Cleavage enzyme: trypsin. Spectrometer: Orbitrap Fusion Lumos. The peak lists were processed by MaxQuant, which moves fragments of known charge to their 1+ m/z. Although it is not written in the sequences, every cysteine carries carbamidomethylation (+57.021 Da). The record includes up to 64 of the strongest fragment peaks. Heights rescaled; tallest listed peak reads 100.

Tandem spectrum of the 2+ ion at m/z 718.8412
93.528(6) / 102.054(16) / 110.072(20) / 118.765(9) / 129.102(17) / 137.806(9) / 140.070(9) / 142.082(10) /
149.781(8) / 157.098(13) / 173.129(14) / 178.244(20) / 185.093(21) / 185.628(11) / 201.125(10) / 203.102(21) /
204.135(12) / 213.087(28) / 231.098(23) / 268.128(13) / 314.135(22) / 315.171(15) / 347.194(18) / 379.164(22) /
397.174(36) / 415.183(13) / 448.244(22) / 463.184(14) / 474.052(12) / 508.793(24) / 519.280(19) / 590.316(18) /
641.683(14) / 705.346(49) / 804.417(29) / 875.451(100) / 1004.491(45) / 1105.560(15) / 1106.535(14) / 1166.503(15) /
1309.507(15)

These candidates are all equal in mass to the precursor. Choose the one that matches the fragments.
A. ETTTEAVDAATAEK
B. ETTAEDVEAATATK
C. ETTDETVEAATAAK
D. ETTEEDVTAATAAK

Answer: A
Matched b and y ion counts: 9 for A, 1 for B, 1 for C and 1 for D.

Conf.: almost certain, 99%
Fragment annotation:
347.194,y3
448.244,y4
519.280,y5
590.316,y6
705.346,y7
804.417,y8
875.451,y9
1004.491,y10
1105.560,y11
231.098,b2
129.102,y1-H2O
213.087,b2-H2O
314.135,b3-H2O
415.183,b4-H2O
102.054,a1
203.102,a2